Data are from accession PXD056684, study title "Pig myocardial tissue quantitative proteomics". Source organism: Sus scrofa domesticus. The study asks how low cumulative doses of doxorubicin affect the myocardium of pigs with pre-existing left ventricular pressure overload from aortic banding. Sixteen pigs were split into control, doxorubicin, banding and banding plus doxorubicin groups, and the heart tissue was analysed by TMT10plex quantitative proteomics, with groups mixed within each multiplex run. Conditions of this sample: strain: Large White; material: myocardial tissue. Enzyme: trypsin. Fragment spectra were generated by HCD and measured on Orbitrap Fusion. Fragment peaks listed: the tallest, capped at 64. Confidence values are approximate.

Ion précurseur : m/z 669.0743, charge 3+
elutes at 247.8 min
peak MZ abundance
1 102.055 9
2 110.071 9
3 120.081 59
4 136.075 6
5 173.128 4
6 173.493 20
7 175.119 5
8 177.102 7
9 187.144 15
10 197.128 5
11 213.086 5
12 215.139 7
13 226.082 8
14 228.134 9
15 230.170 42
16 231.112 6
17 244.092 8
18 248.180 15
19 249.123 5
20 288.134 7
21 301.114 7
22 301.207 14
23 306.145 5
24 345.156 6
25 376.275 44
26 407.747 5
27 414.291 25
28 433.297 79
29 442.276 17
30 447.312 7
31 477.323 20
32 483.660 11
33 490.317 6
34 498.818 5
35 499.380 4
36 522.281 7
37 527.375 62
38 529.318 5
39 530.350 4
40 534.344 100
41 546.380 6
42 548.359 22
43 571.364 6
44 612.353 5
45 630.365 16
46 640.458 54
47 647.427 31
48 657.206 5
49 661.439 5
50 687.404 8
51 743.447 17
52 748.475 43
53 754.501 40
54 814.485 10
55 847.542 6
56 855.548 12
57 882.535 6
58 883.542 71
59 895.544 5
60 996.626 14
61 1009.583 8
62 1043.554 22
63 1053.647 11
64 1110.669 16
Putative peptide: (tmt)-ALLLNELGGFTITGK(tmt) (prob. 99%)
Chemical formula: C87[13C]8H159N19[15N]2O25
Calculated monoisotopic mass: 2004.2025 Da
Backbone bonds with an ion: 14 of 14
Observed mass: 2004.201 Da
Order taken from the database: none
Annotation: [(102.06, "immonium E"), (120.08, "immonium F"), (187.14, "int. TI-CO"), (197.13, "int. TI-H2O"), (215.14, "int. TI"), (226.08, "int. NE-H2O"), (228.13, "int. LN"), (230.17, "cleaved tag"), (231.11, "int. FT-H2O"), (244.09, "int. NE"), (249.12, "int. FT"), (288.13, "int. GFT-H2O"), (301.21, "b1"), (306.15, "int. GFT"), (376.28, "y1"), (414.29, "b2"), (433.30, "y2"), (499.38, "a3"), (527.38, "b3"), (534.34, "y3"), (640.46, "b4"), (647.43, "y4"), (748.48, "y5"), (754.50, "b5"), (855.55, "a6"), (883.54, "b6"), (895.54, "y6"), (996.63, "b7"), (1009.58, "y8"), (1053.65, "b8"), (1110.67, "b9")]